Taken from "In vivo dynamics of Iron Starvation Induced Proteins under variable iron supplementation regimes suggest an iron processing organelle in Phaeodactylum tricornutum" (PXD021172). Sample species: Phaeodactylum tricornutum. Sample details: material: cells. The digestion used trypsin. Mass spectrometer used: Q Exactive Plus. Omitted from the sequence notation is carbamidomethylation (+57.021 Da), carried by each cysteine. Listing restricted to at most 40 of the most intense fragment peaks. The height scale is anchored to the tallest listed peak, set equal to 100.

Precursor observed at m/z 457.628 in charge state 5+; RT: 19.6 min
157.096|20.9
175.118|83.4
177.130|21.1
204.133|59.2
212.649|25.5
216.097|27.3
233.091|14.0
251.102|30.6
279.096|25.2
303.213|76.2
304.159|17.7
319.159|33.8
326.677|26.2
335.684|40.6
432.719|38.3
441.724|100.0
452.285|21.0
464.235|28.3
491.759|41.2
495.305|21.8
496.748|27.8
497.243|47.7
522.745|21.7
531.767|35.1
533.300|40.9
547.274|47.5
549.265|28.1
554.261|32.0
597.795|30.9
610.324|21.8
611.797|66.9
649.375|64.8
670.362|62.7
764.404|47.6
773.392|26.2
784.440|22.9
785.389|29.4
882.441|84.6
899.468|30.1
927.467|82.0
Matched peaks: 175.118 -> y1 +R | 303.213 -> y2 +K | 533.300 -> y4 +TE | 670.362 -> y5 +H | 335.684 -> y5++ | 785.389 -> y6 +D | 882.441 -> y7 +P | 441.724 -> y7++ | 549.265 -> y9++ +SQ | 597.795 -> y10++ +P | 279.096 -> b2 +YD | 773.392 -> b7 | 927.467 -> b9 +PG | 464.235 -> b9++ | 326.677 -> y5-H2O++ | 432.719 -> y7-H2O++ | 496.748 -> y8-H2O++ | 497.243 -> y8-NH3++ | 251.102 -> a2 | 899.468 -> a9 | 216.097 -> internal-SQ
First choice: YDGIRPAPGYPSQPDHTEKR
Confidence in the match: 0.99
Close rivals: none found
PTMs: none
Calculated monoisotopic mass: 2283.1032 Da
Bond coverage: 11 of 19
Protein: Methionine synthase (PTTT1_LOCUS31673, A0A8J9X531)
Organism: Phaeodactylum tricornutum